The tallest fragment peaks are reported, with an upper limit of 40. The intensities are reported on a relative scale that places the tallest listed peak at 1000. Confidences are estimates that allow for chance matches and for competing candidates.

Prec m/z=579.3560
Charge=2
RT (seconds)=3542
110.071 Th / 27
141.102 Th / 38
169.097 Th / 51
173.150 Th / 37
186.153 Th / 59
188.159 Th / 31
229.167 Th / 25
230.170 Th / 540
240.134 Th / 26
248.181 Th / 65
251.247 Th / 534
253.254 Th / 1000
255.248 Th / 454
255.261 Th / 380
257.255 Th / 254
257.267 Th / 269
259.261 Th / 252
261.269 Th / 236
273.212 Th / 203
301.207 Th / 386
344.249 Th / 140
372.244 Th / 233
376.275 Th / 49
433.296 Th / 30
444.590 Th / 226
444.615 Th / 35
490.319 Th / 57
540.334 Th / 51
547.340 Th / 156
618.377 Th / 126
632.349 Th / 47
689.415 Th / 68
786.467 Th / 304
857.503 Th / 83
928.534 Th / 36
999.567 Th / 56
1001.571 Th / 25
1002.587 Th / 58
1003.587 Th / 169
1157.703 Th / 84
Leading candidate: [TMT6plex]-AAPAAGGGK[TMT6plex] (very high, 99%)
Modified residues: a TMT 6/10/11-plex tag on the N-terminus and a TMT 6/10/11-plex tag on K9 | Monoisotopic mass: 1156.6970 Da | Precursor error: +0.4 ppm | Cleavages seen: 8 of 8 | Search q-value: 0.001 | Neutral mass: 1156.697 Da | Order taken from the database: none
Fragment assignments:
* 230.170 = intact tag
* 301.207 = b1
* 786.467 = y7
* 372.244 = b2
* 273.212 = a1
* 547.340 = y4
* 344.249 = a2
* 618.377 = y5
* 1157.703 = precursor
* 857.503 = y8
* 689.415 = y6
* 490.319 = y3
* 540.334 = b4
* 376.275 = y1
* 433.296 = y2
* 240.134 = internal APA

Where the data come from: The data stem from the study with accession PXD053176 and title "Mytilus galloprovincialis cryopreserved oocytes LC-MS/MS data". Biological source: Mytilus galloprovincialis. Sample conditions: material: oocytes; multiplexed conditions: seawater control, DMSO 1.5 M, ethylene glycol 1.5 M, each cryoprotectant with flash freezing or monitored slow freezing; fraction: 5. The digest was prepared with trypsin. Mass spectrometer: LTQ Orbitrap Elite.